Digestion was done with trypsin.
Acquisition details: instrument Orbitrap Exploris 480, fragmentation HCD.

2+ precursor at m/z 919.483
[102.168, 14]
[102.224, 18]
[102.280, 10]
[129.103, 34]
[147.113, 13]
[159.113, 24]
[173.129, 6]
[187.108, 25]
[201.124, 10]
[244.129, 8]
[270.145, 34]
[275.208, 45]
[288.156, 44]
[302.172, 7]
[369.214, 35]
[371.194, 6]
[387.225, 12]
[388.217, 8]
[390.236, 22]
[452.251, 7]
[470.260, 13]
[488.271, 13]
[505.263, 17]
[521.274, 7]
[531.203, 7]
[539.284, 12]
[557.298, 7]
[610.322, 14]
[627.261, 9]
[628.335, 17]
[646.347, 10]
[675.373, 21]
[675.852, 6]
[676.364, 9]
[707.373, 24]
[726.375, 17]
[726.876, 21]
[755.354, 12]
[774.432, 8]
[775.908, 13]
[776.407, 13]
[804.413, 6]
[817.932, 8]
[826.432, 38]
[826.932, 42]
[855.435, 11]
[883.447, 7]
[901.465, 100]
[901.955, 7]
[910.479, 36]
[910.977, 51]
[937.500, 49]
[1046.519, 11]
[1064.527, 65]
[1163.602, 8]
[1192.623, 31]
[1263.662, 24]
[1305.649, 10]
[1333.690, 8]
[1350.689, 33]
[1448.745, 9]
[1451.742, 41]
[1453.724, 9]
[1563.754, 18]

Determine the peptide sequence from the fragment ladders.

Neutral precursor mass: 1836.951 Da, from m/z 919.483 at charge 2+.

Series: y; read from: C-terminus; start: water plus a proton (19.018):
y1 147.113: +128.095 = K
y2 275.208: +128.095 = K
y3 390.236: +115.028 = D
y4 505.263: +115.027 = D
y6 675.373: +170.110 = a gap (could be A + V, or G + L/I, in either order)
y7 804.413: +129.040 = E
y8 901.465: +97.052 = P
y9 1064.527: +163.062 = Y
y10 1192.623: +128.096 = K
y11 1263.662: +71.039 = A
y12 1350.689: +87.027 = S
y13 1451.742: +101.053 = T
The whole peptide (MH+) lies 386.22 above the last y ion, matching unidentified residues

b series, read from the N-terminus, beginning at a proton (1.007):
b2 187.108: +186.101 = a gap (could be S + V, in either order)
b3 288.156: +101.048 = T
b4 387.225: +99.069 = V
b5 488.271: +101.046 = T
b7 646.347: +158.076 = a gap (could be A + S, or G + T, in either order)
b8 774.432: +128.085 = K
b9 937.500: +163.068 = Y
b11 1163.602: +226.102 = a gap (could be E + P, in either order)
b? 1563.754: +400.152 = unidentified residues
From the last b ion to the whole peptide (MH+, less water): 256.19 = a gap consistent with K + K

Partial sequence: <gap 186.101>TVTSAKYPE<gap 170.110>DDKK.

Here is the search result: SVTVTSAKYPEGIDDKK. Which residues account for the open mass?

186.101: SV, 186.100 by calculation
170.110: GI, 170.106 by calculation
Peptide mass: 1836.947 Da (calculated).

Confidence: 99%
Annotation: y8+ = 901.465 | y9+ = 1064.527 | prec-NH3++ = 910.977 | b9+ = 937.500 | y2+ = 275.208 | b3+ = 288.156 | y15++ M+1 = 826.932 | y13+ = 1451.742 | y15++ = 826.432 | prec-H2O++ = 910.479 | b4-H2O+ = 369.214 | y1-H2O+ = 129.103 | b3-H2O+ = 270.145 | y12+ = 1350.689 | y10+ = 1192.623 | b2+ = 187.108 | y11+ = 1263.662 | a2+ = 159.113 | y3+ = 390.236 | y6+ = 675.373 | y13++ M+1 = 726.876 | b15+ = 1563.754 | y13++ = 726.375 | y4+ = 505.263 | b7-H2O+ = 628.335 | b5+ = 488.271 | b5-H2O+ = 470.260 | y14++ M+1 = 776.407 | y1+ = 147.113 | y14++ = 775.908 | b4+ = 387.225 | y9-H2O+ = 1046.519 | int VT = 201.124 | b7+ = 646.347 | int PEGIDD = 627.261 | int DK = 244.129 | b8+ = 774.432 | int TSAK = 388.217 | b11+ = 1163.602 | int TVT = 302.172 | y8-H2O+ = 883.447 | b6-H2O+ = 557.298 | y12++ = 675.852 | int VT-CO = 173.129 | y7+ = 804.413